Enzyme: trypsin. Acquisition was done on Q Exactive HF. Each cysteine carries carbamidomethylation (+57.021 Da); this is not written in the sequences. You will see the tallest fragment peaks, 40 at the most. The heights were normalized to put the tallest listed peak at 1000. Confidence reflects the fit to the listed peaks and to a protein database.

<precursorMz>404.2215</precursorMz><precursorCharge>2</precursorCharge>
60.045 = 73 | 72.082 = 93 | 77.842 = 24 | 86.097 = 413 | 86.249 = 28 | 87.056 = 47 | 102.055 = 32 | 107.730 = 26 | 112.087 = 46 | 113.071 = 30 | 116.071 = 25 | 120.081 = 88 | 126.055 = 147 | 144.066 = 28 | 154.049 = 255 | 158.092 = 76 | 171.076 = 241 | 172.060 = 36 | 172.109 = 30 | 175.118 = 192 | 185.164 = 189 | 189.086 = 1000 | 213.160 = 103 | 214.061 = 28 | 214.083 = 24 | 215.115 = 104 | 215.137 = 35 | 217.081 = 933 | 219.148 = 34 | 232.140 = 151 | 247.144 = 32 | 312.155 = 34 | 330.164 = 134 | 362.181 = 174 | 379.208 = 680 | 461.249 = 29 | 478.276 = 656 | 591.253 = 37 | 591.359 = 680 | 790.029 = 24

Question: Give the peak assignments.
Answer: y1 +R = 175.118; y2 +G = 232.140; y3 +F = 379.208; y4 +V = 478.276; y5 +L = 591.359; b2 +SE = 217.081; b3 +L = 330.164; y1-NH3 = 158.092; y2-NH3 = 215.115; y3-NH3 = 362.181; y4-NH3 = 461.249; b3-H2O = 312.155; a1 = 60.045; a2 = 189.086; int(LV-CO) = 185.164; int(LV) = 213.160; int(VF-CO) = 219.148; int(VF) = 247.144; Imm-V = 72.082; Imm-L/I = 86.097; Imm-E = 102.055; Imm-R-NH3 = 112.087; Imm-F = 120.081

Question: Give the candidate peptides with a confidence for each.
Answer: SELVFGR
P(correct): 99%

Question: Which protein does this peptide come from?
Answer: Cholesterol oxidase (ASPBRDRAFT_204420, A0A1L9URA2), residues 1153 to 1159.

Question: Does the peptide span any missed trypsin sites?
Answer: None were missed.

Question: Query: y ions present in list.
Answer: y1, y2, y3, y4 and y5.

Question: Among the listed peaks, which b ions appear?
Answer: b2 and b3.